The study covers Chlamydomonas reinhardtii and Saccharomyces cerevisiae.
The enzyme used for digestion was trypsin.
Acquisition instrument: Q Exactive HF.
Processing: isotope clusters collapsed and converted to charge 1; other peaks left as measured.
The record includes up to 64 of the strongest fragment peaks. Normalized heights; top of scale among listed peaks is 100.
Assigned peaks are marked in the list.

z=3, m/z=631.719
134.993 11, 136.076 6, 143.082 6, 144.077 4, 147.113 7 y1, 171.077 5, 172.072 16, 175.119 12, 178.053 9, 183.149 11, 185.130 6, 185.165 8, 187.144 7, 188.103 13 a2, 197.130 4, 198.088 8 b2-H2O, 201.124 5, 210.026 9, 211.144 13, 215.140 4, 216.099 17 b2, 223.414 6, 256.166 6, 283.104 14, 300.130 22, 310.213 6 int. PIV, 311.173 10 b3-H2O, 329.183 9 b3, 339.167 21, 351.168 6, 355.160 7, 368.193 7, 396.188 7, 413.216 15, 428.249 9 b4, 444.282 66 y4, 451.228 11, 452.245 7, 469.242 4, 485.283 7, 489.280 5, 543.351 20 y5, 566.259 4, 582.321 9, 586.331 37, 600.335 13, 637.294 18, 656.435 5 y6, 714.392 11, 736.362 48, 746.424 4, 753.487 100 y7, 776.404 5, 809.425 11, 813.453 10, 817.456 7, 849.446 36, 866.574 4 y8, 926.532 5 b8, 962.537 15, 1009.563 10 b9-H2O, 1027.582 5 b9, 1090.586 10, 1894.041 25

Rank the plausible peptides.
{"NTIVLKQETLPIVPSLK": 0.99}

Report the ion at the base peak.
That's y7 at m/z 753.487, in other words the last 7 residues (PIVPSLK), charge 1+.